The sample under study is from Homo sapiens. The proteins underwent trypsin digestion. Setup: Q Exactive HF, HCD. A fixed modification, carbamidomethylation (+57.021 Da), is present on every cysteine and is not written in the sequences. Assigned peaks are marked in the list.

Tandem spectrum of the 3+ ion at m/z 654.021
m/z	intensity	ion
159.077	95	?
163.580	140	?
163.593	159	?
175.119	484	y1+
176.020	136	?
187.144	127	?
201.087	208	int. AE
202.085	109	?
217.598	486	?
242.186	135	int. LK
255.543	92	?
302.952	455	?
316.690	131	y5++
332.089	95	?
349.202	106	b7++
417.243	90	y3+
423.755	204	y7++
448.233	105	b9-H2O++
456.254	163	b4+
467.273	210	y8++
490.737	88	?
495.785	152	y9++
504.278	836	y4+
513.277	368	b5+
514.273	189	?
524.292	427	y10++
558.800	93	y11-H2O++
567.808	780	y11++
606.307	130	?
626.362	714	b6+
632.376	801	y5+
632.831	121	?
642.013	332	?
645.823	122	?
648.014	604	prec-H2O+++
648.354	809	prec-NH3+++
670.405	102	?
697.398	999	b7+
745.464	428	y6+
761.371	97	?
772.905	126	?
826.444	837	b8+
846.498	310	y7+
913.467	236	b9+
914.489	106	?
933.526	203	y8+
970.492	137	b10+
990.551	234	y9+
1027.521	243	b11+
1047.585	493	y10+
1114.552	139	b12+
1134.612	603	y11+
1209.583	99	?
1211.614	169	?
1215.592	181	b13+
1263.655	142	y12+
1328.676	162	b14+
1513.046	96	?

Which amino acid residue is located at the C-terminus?
R (arginine).

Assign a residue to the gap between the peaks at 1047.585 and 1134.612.
The residue mass of serine (S) is 87.032, which matches the gap of 87.027.

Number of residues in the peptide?
Residue count: 19.

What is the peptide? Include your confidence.
  RAVEGLAESGGSTLKSIER (confidence 0.99)

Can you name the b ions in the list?
b4, b5, b6, b7, b8, b9, b10, b11, b12, b13 and b14.